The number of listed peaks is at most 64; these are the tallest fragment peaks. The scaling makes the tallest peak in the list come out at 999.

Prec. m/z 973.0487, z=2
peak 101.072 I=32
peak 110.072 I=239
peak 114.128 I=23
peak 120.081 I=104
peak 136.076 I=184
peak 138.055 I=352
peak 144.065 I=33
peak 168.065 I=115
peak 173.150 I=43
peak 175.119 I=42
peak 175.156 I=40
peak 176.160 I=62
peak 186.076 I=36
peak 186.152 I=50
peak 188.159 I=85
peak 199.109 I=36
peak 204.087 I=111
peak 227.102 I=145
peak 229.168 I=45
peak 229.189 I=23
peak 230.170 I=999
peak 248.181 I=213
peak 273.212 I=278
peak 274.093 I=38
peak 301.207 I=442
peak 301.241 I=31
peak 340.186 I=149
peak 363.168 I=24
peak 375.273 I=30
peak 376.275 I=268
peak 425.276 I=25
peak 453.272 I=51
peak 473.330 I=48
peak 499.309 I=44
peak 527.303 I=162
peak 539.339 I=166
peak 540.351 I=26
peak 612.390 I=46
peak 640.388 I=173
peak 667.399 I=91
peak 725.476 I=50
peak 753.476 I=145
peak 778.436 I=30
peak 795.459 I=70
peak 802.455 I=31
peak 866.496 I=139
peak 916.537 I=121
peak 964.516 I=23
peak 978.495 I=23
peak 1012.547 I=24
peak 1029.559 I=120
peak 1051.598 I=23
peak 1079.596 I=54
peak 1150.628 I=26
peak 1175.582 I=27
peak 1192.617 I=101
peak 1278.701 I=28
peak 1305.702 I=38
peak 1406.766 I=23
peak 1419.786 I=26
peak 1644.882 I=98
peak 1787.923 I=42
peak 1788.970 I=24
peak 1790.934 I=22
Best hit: (+229.16)-APELLYYAQQYK(+229.16)
Certainty: 99%
Other possibilities: -
Modified residues: a TMT 6/10/11-plex tag on the N-terminus and a TMT 6/10/11-plex tag on K12 | Molecular formula: C87[13C]8H143N17[15N]2O24 | Theoretical neutral mass: 1944.0762 Da | Mass error: +3.4 ppm | Cleavages seen: 10 of 11 | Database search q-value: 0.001 | From protein: Albumin (ALB, P49822) | Position in protein: 175-186 | Organism: Canis lupus | Neutral mass: 1944.083 Da | Cleavage: one end was not made by the enzyme
Marked peaks:
peak 101.072 I=32 = Imm-Q
peak 110.072 I=239 = ?
peak 114.128 I=23 = ?
peak 120.081 I=104 = ?
peak 136.076 I=184 = Imm-Y
peak 138.055 I=352 = ?
peak 144.065 I=33 = ?
peak 168.065 I=115 = ?
peak 173.150 I=43 = ?
peak 175.119 I=42 = ?
peak 175.156 I=40 = ?
peak 176.160 I=62 = ?
peak 186.076 I=36 = ?
peak 186.152 I=50 = ?
peak 188.159 I=85 = ?
peak 199.109 I=36 = internal PE-CO
peak 204.087 I=111 = ?
peak 227.102 I=145 = internal PE
peak 229.168 I=45 = ?
peak 229.189 I=23 = ?
peak 230.170 I=999 = intact tag
peak 248.181 I=213 = ?
peak 273.212 I=278 = a1
peak 274.093 I=38 = ?
peak 301.207 I=442 = b1
peak 301.241 I=31 = ?
peak 340.186 I=149 = internal PEL
peak 363.168 I=24 = internal YAQ
peak 375.273 I=30 = ?
peak 376.275 I=268 = y1
peak 425.276 I=25 = ?
peak 453.272 I=51 = internal PELL
peak 473.330 I=48 = ?
peak 499.309 I=44 = a3
peak 527.303 I=162 = b3
peak 539.339 I=166 = y2
peak 540.351 I=26 = ?
peak 612.390 I=46 = a4
peak 640.388 I=173 = b4
peak 667.399 I=91 = y3
peak 725.476 I=50 = a5
peak 753.476 I=145 = b5
peak 778.436 I=30 = y4-NH3
peak 795.459 I=70 = y4
peak 802.455 I=31 = ?
peak 866.496 I=139 = y5
peak 916.537 I=121 = b6
peak 964.516 I=23 = ?
peak 978.495 I=23 = ?
peak 1012.547 I=24 = ?
peak 1029.559 I=120 = y6
peak 1051.598 I=23 = a7
peak 1079.596 I=54 = b7
peak 1150.628 I=26 = b8
peak 1175.582 I=27 = y7-NH3
peak 1192.617 I=101 = y7
peak 1278.701 I=28 = b9
peak 1305.702 I=38 = y8
peak 1406.766 I=23 = b10
peak 1419.786 I=26 = ?
peak 1644.882 I=98 = y11
peak 1787.923 I=42 = ?
peak 1788.970 I=24 = ?
peak 1790.934 I=22 = ?

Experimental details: The sample comes from Canis lupus familiaris. Recorded for this sample: material: blood plasma. Enzyme: trypsin. The experiment used Q Exactive Plus as its mass spectrometer.